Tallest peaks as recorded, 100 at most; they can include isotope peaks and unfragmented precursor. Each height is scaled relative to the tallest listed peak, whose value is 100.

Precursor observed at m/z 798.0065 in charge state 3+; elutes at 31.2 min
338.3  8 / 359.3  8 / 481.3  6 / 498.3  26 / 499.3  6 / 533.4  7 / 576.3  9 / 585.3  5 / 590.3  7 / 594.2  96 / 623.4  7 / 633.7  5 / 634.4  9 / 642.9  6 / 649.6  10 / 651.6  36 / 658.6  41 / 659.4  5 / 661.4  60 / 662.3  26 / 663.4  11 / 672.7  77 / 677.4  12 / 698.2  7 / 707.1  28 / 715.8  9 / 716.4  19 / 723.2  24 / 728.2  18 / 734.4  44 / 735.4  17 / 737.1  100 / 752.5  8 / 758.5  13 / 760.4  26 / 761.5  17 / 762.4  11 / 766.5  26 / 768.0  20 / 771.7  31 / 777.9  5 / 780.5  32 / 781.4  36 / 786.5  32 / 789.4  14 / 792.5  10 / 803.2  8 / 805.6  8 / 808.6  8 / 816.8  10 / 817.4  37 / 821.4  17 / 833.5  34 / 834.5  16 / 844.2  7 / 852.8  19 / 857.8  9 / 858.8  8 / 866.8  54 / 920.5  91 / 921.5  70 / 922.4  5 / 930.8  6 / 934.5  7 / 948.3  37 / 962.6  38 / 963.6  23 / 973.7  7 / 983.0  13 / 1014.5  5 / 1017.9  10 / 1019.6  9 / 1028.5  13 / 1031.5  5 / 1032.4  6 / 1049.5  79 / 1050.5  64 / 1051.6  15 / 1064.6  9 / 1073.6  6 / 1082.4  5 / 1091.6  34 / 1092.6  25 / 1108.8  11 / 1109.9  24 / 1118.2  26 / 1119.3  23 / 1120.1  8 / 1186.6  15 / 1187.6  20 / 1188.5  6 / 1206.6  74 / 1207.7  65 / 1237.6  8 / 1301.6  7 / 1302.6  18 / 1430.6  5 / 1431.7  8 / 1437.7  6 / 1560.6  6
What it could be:
- [+229.1629]-ESSGSGVEEDHEC[+57.0215]VYC[+57.0215]YR 99%
Calculated mass: 2390.9946 Da | Intensity explained: 58% | Cleavages seen: 16 of 17 | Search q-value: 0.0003 | Protein: Migration and invasion-inhibitory protein (MIIP, Q5JXC2) | Protein's organism: Homo sapiens | Measured neutral mass: 2390.998 Da
Fragment ions: 737.1 (b12++), 920.5 (y6), 1049.5 (y7), 672.7 (b11++), 1206.6 (b10), 1207.7 (b10 isotope), 1050.5 (y7 isotope), 661.4 (y4), 866.8 (b14++), 734.4 (b6), 962.6 (b8), 948.3 (b15++), 651.6 (y9++), 1091.6 (b9), 833.5 (b7), 780.5 (y11++), 707.1 (y10-H2O++), 498.3 (y3), 760.4 (y5), 662.3 (y4 isotope), 1092.6 (b9 isotope), 1109.9 (b17++), 963.6 (b8 isotope), 735.4 (b6 isotope), 834.5 (b7 isotope), 1186.6 (y8), 677.4 (b5), 816.8 (b13++), 792.5 (prec-H2O+++), 715.8 (y10++), 338.3 (y2), 805.6 (a7), 359.3 (b1), 590.3 (b4), 533.4 (b3), 1301.6 (y9), 1032.4 (y7-NH3), 499.3 (y3 isotope), 1073.6 (b9-H2O), 481.3 (y3-NH3), 1031.5 (y7-H2O), 1430.6 (y10)

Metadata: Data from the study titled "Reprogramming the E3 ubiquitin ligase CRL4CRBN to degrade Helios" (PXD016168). Sample organism: Homo sapiens. Sample conditions: run type: fraction series; strain: Jurkat; material: cells; health: T-cell acute lymphoblastic leukemia cell line; time: 4 hours; tmt channels: vehicle (DMSO) x3, ALV1 1 µM, ALV2 1 µM; fraction: 13. Digestion enzyme: trypsin. Mass spectrometer: Orbitrap Fusion Lumos. Fragmentation method: CID. Expect fragment mass errors of up to 0.5 m/z.